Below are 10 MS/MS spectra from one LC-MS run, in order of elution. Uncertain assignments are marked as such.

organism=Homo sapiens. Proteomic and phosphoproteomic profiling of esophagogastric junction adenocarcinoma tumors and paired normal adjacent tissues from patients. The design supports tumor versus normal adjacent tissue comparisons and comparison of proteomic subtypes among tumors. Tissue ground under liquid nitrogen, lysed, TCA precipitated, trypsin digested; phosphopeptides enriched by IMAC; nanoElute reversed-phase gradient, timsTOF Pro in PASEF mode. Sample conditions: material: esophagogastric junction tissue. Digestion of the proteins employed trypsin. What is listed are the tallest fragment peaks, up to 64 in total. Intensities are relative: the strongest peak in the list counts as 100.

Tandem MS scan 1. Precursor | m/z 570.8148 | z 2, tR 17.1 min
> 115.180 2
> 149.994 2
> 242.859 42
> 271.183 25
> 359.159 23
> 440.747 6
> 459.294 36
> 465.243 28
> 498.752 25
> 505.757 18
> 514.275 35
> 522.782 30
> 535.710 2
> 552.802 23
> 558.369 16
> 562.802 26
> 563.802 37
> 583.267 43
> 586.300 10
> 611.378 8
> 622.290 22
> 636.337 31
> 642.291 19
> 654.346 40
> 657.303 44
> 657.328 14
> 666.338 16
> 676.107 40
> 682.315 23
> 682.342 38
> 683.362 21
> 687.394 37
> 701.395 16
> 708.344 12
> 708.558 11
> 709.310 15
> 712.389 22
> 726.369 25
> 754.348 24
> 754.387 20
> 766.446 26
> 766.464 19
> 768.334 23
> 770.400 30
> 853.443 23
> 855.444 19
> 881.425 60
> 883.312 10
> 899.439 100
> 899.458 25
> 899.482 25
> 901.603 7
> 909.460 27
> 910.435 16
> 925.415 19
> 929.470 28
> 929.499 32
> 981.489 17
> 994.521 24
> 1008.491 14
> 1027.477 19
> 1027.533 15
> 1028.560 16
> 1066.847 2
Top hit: LKD[Dehydrated]DEVAQLK
Est. probability: 0.40
Next best: LKDD[Dehydrated]EVAQLK (confidence 0.40); LKDDE[Dehydrated]VAQLK (confidence 0.05)
Same sequence; the site is what is uncertain.
Interpreted peaks under the best match:
ion	m/z
y8	899.439
b8	881.425
b5	583.267
a6	654.346
b6	682.342
y6	687.394
y4	459.294
y9++	514.275
b9	994.521
a8	853.443
y9-NH3++	505.757
y5	558.369
y9	1027.533

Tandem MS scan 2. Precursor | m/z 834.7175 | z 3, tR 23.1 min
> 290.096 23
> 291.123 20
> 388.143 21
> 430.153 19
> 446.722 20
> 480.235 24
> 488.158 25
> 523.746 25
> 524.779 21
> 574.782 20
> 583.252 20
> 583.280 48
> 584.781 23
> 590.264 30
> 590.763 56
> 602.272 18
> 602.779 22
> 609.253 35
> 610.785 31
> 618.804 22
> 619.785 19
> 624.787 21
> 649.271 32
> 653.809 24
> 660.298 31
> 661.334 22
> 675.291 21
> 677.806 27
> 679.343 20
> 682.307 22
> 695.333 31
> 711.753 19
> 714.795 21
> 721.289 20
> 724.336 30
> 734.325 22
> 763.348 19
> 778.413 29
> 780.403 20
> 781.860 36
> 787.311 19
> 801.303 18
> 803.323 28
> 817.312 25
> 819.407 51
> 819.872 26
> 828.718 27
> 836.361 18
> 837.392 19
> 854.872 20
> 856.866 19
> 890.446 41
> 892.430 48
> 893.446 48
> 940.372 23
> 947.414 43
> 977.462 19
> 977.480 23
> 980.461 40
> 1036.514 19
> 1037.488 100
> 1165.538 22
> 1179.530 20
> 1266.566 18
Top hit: unassigned

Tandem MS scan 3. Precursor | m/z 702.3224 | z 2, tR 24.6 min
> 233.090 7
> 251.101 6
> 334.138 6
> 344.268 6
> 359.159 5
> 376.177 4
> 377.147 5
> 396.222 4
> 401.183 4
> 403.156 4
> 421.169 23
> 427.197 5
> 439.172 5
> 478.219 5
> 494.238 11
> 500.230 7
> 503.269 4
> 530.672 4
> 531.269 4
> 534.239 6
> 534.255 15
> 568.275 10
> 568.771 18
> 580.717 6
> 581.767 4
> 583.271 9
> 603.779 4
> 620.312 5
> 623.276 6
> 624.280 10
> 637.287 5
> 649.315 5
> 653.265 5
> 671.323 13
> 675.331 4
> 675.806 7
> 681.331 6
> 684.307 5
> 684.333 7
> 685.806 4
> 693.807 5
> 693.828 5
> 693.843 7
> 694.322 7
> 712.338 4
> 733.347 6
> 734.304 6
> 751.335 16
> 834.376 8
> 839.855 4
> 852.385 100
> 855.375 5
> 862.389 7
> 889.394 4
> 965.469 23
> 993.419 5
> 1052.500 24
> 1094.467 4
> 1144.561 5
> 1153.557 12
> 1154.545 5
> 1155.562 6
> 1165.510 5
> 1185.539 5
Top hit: YSTSITQETMSR
Est. probability: 0.99
Order not fixed by the main ion series: Y1-S2, T9-R12
Interpreted peaks:
ion	m/z
y7	852.385
y9	1052.500
y8	965.469
b4-H2O	421.169
y10-NH3++	568.771
y6	751.335
b5-H2O	534.255
y10	1153.557
y4	494.238
y10-H2O++	568.275
y7-H2O	834.376
b2-H2O	233.090
b2	251.101
y5	623.276
b3-H2O	334.138
y6-NH3	734.304
parent-NH3++	693.807
y6++	376.177

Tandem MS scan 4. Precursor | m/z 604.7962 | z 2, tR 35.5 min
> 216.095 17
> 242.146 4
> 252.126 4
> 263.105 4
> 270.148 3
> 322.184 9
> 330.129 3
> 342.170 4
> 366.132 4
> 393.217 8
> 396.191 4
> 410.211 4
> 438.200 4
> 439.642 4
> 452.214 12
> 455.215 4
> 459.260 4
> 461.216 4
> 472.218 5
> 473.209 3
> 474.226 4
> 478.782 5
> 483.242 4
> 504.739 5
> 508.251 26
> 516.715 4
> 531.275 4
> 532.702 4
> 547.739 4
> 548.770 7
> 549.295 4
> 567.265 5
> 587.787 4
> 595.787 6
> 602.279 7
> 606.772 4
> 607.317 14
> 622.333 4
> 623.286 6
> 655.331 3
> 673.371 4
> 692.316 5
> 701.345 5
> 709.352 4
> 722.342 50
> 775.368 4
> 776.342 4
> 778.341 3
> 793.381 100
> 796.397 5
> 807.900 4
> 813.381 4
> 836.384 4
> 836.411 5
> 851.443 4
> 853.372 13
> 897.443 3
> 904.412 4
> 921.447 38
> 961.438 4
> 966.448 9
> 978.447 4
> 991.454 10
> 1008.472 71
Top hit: SLSQADVDAFR
Est. probability: 0.99
Order not fixed by the main ion series: S1-L2, F10-R11
Interpreted peaks:
ion	m/z
y7	793.381
y9	1008.472
y6	722.342
y8	921.447
y4	508.251
int. SQ	216.095
y5	607.317
y8-H2O++	452.214
y9-NH3	991.454
y2	322.184
y3	393.217
b6	602.279
parent-H2O++	595.787
y9++	504.739
b7	701.345
y8++	461.216
y7-NH3	776.342
y8-NH3	904.412
y7-H2O	775.368
b3-H2O	270.148
int. DVD	330.129

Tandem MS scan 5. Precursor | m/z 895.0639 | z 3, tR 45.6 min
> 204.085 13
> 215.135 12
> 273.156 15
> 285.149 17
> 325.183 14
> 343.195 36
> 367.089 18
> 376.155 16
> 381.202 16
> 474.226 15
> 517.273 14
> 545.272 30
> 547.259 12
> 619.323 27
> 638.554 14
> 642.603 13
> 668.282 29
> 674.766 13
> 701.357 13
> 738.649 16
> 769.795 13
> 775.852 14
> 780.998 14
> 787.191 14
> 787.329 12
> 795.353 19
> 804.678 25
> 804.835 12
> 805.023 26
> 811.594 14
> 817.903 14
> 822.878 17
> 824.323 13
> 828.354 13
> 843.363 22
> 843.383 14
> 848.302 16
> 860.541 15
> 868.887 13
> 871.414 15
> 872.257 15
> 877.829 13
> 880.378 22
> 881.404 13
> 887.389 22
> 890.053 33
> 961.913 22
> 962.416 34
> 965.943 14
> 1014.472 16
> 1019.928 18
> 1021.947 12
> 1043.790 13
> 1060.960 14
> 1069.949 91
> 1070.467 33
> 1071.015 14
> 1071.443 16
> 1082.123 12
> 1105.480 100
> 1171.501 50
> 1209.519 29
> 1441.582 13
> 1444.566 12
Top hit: ASIAMATDYDC[Carbamidomethyl]WKEHEEAVSVDR
Est. probability: 0.80
Interpreted peaks:
ion	m/z
y17++	1069.949
b4	343.195
y15++ iso1	962.416
b6	545.272
y20+++	804.678
y14++	880.378
y15++	961.913
a6	517.273
b4-H2O	325.183

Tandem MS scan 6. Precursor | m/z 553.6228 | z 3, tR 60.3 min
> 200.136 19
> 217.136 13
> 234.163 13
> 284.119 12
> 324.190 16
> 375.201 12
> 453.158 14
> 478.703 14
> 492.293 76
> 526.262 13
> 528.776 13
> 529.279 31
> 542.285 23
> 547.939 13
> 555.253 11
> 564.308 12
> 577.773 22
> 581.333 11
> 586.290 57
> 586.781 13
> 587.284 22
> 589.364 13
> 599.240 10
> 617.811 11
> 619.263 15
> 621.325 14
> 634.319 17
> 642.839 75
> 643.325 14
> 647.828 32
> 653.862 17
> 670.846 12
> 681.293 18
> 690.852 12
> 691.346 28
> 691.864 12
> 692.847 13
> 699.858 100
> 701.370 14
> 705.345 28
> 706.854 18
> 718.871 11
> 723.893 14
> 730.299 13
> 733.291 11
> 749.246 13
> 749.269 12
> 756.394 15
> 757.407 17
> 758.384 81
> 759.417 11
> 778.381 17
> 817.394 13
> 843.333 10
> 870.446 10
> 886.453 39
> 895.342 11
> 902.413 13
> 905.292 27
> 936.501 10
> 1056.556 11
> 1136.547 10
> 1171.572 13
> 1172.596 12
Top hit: FINLN[Deamidated]GLQHEGIFR
Est. probability: 0.99
Order not fixed by the main ion series: G6-L7, G11-R14
Interpreted peaks:
ion	m/z
y12++	699.858
y6	758.384
y4	492.293
y11++	642.839
y10++	586.290
y7	886.453
y12-NH3++	691.346
y10-NH3++	577.773
y11-NH3++	634.319
y13++	756.394
y5	621.325
y9++	528.776
y10	1171.572
parent-NH3+++	547.939
y12-H2O++	690.852
b3	375.201
y9	1056.556

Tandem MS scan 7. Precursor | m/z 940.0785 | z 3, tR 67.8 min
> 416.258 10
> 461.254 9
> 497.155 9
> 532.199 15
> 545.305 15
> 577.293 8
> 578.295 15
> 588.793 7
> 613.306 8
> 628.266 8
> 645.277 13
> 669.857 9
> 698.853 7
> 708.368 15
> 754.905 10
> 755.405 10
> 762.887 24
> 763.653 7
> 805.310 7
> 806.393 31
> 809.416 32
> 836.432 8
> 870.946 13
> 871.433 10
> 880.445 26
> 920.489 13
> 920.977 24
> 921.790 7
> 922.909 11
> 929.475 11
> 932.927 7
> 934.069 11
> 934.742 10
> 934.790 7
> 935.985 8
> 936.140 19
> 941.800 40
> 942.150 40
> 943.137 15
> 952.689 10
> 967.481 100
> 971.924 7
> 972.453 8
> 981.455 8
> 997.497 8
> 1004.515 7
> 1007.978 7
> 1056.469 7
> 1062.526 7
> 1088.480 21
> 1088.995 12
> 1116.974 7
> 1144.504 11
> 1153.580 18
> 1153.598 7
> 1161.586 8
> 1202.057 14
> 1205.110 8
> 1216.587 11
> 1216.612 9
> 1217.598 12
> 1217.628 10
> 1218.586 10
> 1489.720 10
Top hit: SN[Deamidated]GGTNLC[Carbamidomethyl]AVDDSNDHVLSVWDWQK
Est. probability: 0.35
Next best: SNGGTNLC[Carbamidomethyl]AVDDSNDHVLSVWDWQ[Deamidated]K (confidence 0.10)
Same sequence; the site is what is uncertain.
Interpreted peaks under the best match:
ion	m/z
b6	532.199
b7	645.277
parent-H2O+++	934.069
y3	461.254
b7-NH3	628.266
b8	805.310

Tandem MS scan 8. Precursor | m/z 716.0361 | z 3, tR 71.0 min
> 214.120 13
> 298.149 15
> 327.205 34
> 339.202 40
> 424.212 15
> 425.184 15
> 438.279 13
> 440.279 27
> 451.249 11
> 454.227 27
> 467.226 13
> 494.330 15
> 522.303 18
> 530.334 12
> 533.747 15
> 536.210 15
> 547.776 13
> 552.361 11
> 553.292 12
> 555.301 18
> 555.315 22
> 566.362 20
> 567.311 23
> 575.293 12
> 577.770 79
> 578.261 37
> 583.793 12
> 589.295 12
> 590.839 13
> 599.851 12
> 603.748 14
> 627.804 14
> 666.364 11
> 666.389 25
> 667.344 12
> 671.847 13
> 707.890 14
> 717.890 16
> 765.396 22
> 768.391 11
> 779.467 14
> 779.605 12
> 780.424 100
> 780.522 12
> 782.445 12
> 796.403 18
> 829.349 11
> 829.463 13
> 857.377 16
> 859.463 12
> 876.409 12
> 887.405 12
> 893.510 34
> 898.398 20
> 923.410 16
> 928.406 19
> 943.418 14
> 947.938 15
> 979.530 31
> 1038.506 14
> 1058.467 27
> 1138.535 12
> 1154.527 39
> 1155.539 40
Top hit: NVLLDPQLVPGGGASEMAVAHA
Est. probability: 0.90
Order not fixed by the main ion series: N1-V2, P6-Q7, P10-G12, G13-V19, A20-A22
Interpreted peaks:
ion	m/z
b7	780.424
y13++	577.770
y13 iso1	1155.539
int. PQL	339.202
y13	1154.527
b3	327.205
b8	893.510
int. LDPQ	454.227
b4	440.279
b5	555.315
y17++	796.403
y3	298.149
y10	943.418
b2	214.120

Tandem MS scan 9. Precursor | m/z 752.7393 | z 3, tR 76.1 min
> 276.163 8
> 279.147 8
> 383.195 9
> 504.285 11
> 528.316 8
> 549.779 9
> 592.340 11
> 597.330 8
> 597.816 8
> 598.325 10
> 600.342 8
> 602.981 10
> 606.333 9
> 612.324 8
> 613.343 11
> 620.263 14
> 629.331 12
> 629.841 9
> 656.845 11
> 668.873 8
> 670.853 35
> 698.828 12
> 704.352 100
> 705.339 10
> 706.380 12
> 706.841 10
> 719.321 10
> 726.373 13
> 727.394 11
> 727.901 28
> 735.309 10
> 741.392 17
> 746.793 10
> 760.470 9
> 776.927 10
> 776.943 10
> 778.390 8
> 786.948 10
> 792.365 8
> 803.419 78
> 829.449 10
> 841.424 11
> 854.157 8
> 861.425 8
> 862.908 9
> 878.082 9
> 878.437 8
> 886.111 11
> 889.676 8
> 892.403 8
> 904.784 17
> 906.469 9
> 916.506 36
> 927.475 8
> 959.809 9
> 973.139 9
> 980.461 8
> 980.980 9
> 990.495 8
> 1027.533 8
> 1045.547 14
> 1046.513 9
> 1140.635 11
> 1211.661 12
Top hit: ISTQGLKPDTVAELVAEEVTR
Est. probability: 0.90
Order not fixed by the main ion series: I1-L6, K7-V11, A16-E17, E18-V19, T20-R21
Interpreted peaks:
ion	m/z
y6	704.352
y7	803.419
y8	916.506
b13++	670.853
y9	1045.547
b12	1211.661
y4	504.285
b14++	727.394
b11	1140.635
b15++	776.927
b12++	606.333
b6	600.342
y2	276.163
y9-H2O	1027.533
b12-H2O++	597.330
b12-NH3++	597.816

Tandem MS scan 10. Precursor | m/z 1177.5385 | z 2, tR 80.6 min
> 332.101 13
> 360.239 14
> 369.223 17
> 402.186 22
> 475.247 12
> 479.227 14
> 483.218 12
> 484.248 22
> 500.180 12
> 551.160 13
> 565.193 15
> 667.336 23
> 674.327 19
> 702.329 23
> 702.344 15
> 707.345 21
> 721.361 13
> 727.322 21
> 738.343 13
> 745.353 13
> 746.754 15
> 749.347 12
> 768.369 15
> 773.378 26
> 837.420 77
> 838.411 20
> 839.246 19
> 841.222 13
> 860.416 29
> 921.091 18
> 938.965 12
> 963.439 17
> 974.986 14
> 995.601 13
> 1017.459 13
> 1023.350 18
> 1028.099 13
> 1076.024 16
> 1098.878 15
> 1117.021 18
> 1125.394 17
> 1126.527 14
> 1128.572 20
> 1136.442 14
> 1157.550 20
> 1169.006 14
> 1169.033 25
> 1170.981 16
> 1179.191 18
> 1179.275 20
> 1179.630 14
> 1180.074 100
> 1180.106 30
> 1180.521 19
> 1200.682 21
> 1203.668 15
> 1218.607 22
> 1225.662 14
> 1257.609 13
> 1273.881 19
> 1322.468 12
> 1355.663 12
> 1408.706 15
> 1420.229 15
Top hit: C[Trioxidation]HDFQC[Carbamidomethyl]ALLANLFASEGQPGK
Est. probability: 0.35
Interpreted peaks:
ion	m/z
y8	773.378
y12	1218.607
y16++	838.411
b6	839.246
b8	1023.350
y7	702.344
b9	1136.442
parent-NH3++	1169.006
b4	551.160